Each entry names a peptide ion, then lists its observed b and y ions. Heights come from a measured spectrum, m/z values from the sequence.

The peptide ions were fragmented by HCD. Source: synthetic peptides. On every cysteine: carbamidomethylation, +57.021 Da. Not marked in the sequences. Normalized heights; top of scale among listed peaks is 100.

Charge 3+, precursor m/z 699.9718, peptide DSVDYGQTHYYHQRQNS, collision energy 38
106.050	5	y1
203.066	92	b2
302.135	14	b3
348.151	5	y3
385.189	10	y6^2
417.162	13	b4
504.252	34	y4
616.781	49	y9^2
632.311	63	y5
667.305	33	y10^2
731.335	9	y11^2
759.845	48	y12^2
769.370	84	y6
841.377	48	y13^2
866.353	5	b8
898.890	43	y14^2
932.433	100	y7
1095.497	95	y8
1232.556	28	y9
1333.603	12	y10

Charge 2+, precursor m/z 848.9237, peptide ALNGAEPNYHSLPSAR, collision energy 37
175.119	39	y1
185.128	14	b2
299.171	5	b3
356.193	7	b4
430.241	55	y4
543.325	13	y5
571.291	14	y10^2
630.357	45	y6
726.349	5	b14^2
767.416	33	y7
930.479	12	y8
1044.522	9	y9
1141.575	100	y10
1270.617	16	y11
1398.676	10	y13

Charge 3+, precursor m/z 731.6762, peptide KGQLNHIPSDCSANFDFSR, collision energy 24
175.119	7	y1
339.688	14	b6^2
396.230	14	b7^2
409.219	7	y3
524.246	7	y4
545.786	11	b10^2
625.801	7	b11^2
669.317	7	b12^2
671.315	7	y5
678.368	25	b6
701.788	100	y12^2
758.330	7	y13^2
761.857	7	b14^2
785.358	11	y6
791.452	50	b7
856.395	7	y7
943.427	7	y8
1032.963	7	y18^2
1103.458	7	y9
1402.569	7	y12

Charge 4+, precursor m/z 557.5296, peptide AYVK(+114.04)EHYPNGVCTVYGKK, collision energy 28
147.113	18	y1
235.108	39	b2
248.150	4	y4^2
275.208	3	y2
332.229	12	y3
334.176	6	b3
428.223	19	y7^2
477.758	9	y8^2
495.293	60	y4
508.254	9	y13^3
594.361	16	y5
611.816	36	y11^2
631.981	32	y15^3
637.302	21	b10^2
665.004	100	y16^3
686.836	17	b11^2
693.348	12	y12^2
694.335	5	b17^3
695.409	22	y6
705.357	10	b5
719.358	14	y17^3
766.851	8	b12^2
826.398	6	y14^2
855.439	48	y7
947.467	6	y15^2

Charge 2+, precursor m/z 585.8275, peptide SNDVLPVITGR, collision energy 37
175.119	3	y1
202.082	14	b2
232.140	2	y2
317.109	55	b3
321.700	3	y6^2
333.188	4	y3
416.178	8	b4
446.272	6	y4
545.341	4	y5
642.393	100	y6
755.477	34	y7
854.546	10	y8
969.573	10	y9

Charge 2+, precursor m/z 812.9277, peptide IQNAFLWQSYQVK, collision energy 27
147.113	11	y1
242.150	72	b2
246.181	11	y2
356.193	32	b3
374.240	12	y3
427.230	29	b4
537.303	13	y4
574.298	19	b5
599.816	1	y9^2
624.335	35	y5
687.382	10	b6
752.394	42	y6
873.462	4	b7
938.473	98	y7
1001.520	4	b8
1051.557	79	y8
1088.552	1	b9
1198.625	77	y9
1269.663	31	y10
1379.674	1	b11
1383.706	100	y11
1478.743	1	b12

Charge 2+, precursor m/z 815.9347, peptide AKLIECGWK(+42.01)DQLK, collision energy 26
147.113	11	y1
200.139	51	b2
260.197	14	y2
313.223	39	b3
388.255	15	y3
426.307	34	b4
503.282	20	y4
555.350	31	b5
673.388	17	y5
686.340	14	b11^2
715.381	12	b6
716.369	16	y11^2
742.882	6	b12^2
780.416	15	y12^2
859.467	7	y6
916.489	48	y7
1076.519	79	y8
1128.587	18	b9
1205.562	100	y9
1243.614	23	b10
1318.646	81	y10
1371.673	13	b11
1431.730	59	y11
1484.757	15	b12

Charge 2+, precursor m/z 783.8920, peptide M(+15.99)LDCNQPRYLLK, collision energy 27
147.113	53	y1
260.197	41	y2
261.127	35	b2
373.281	8	y3
376.154	21	b3
516.224	9	b8^2
536.184	9	b4
536.344	9	y4
596.319	60	y9^2
597.755	35	b9^2
650.227	8	b5
653.832	30	y10^2
654.297	56	b10^2
692.445	8	y5
710.374	10	y11^2
710.839	17	b11^2
778.286	30	b6
789.498	100	y6
917.557	13	y7
1031.600	19	y8
1191.630	35	y9
1194.503	10	b9
1306.657	48	y10
1420.671	34	b11

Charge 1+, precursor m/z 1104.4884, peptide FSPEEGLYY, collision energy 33
182.081	8	y1
235.108	24	b2
332.160	8	b3
345.145	94	y2
461.203	23	b4
590.246	21	b5
644.293	32	y5
647.267	52	b6
760.351	63	b7
870.388	100	y7
923.415	21	b8

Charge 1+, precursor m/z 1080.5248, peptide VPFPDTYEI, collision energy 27
197.128	10	b2
261.145	2	y2
344.197	8	b3
424.208	2	y3
441.250	3	b4
525.255	2	y4
556.277	15	b5
657.324	12	b6
737.335	100	y6
820.388	16	b7
884.404	23	y7
949.430	30	b8
981.456	34	y8

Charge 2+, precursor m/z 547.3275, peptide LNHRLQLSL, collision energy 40
110.071	27	Imm-H
132.102	37	y1
219.134	59	y2
228.134	13	b2
261.151	13	b4^2
317.693	29	b5^2
365.193	17	b3
381.722	100	b6^2
433.764	4	y7^2
438.264	11	b7^2
481.780	6	b8^2
521.294	51	b4
634.378	31	b5
729.462	28	y6
762.437	89	b6
866.521	56	y7
875.521	10	b7
962.553	7	b8
980.564	35	y8

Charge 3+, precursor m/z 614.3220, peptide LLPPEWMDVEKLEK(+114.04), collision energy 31
227.175	15	b2
261.156	11	y1
390.198	4	y2
430.248	1	y6^2
503.282	3	y3
631.377	4	y4
759.369	10	y11^2
760.420	6	y5
807.895	100	y12^2
859.488	3	y6
974.515	3	y7
1105.556	2	y8
1291.635	2	y9

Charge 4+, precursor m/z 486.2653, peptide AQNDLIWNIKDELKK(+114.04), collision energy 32
200.103	45	b2
261.156	41	y1
314.146	4	b3
389.251	14	y2
429.173	19	b4
437.753	10	y6^2
494.295	10	y7^2
502.335	9	y3
542.257	16	b5
551.317	24	y8^2
624.339	7	y14^3
631.377	7	y4
644.356	100	y9^2
655.341	6	b6
700.898	52	y10^2
746.404	24	y5
757.440	15	y11^2
814.954	17	y12^2
841.449	4	b14^2
874.499	28	y6
987.583	12	y7
1101.626	6	y8